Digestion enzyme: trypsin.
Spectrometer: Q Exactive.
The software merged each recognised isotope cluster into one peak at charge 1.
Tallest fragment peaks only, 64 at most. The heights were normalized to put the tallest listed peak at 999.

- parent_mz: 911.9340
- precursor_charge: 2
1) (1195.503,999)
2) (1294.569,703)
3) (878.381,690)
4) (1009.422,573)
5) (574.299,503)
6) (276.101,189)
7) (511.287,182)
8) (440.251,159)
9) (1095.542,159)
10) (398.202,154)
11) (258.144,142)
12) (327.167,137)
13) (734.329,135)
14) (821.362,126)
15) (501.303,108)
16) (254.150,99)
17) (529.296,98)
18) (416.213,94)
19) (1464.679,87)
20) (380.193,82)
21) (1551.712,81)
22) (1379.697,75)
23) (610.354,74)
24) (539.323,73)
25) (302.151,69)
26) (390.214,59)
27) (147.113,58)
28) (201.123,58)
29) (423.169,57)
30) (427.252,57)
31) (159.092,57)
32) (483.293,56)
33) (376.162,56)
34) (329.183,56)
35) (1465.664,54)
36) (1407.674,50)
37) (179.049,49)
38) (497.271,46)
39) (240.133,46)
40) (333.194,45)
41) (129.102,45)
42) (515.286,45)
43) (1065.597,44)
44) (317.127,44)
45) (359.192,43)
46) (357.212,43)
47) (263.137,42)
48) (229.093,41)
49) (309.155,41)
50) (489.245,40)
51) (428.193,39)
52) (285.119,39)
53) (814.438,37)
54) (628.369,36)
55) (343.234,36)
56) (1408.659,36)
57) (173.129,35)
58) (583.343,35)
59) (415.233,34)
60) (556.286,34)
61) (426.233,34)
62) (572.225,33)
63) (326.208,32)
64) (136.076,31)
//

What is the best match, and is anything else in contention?
1. ASLSGIVWMGSC(+57.02)PSGWK | high, 99%

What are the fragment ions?
  1195.503 y10
  1294.569 y11
  878.381 y8
  1009.422 y9
  574.299 y5
  276.101 internal-MGS
  511.287 b6-H2O
  398.202 b5-H2O
  258.144 internal-LSG
  734.329 y6
  821.362 y7
  501.303 a6
  254.150 b3-H2O
  529.296 b6
  416.213 b5
  1464.679 y13
  1551.712 y14
  610.354 b7-H2O
  390.214 y3
  147.113 y1
  201.123 internal-SL
  159.092 immonium W
  240.133 internal-LSG-H2O
  333.194 y2
  129.102 y1-H2O
  359.192 b4
  357.212 internal-SGIV
  428.193 internal-PSGW
  814.438 b8
  628.369 b7
  173.129 internal-SL-CO
  556.286 y5-H2O